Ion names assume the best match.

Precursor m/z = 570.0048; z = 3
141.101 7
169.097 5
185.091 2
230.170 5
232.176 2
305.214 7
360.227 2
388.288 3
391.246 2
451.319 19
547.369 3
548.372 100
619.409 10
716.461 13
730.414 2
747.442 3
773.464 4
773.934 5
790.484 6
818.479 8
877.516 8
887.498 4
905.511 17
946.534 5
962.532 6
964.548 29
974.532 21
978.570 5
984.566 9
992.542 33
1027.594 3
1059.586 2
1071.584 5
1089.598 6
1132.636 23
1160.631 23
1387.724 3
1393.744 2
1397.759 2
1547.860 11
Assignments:
mz,ion
451.319,y1 +K[TMTpro]
548.372,y2 +P
619.409,y3 +A
716.461,y4 +P
747.442,b5
818.479,b6 +A
905.511,b7 +S
992.542,b8 +S
1089.598,b9 +P
1160.631,b10 +A
730.414,b5-NH3
887.498,b7-H2O
974.532,b8-H2O
1071.584,b9-H2O
790.484,a6
877.516,a7
964.548,a8
1132.636,a10
141.101,PA-CO internal
169.097,PA internal
185.091,SP internal
305.214,intact tag
Putative IDs:
1) [TMTpro]-RGASAASSPAPK[TMTpro]: secure, 99%
Chemical formula: C61[13C]14H128N18[15N]4O22
Precursor mass error: +0.1 ppm
Share of listed intensity explained: 82%
Backbone bonds with an ion: 7 of 11
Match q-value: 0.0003
Protein: H1.10 linker histone (H1f10, A0A991ENW0)
Organism: Mus musculus
Precursor neutral mass: 1706.993 Da
Residues whose order the peaks leave open: R1-A5

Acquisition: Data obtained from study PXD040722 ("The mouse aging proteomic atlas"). The sample originates from Mus musculus. Conditions of this sample: strain: C57BL/6J; genotype: wild type; mixed in run: ages 6, 15, 24 and 30 months. Protease: trypsin. Tandem mass spectra were obtained on Orbitrap Fusion Lumos.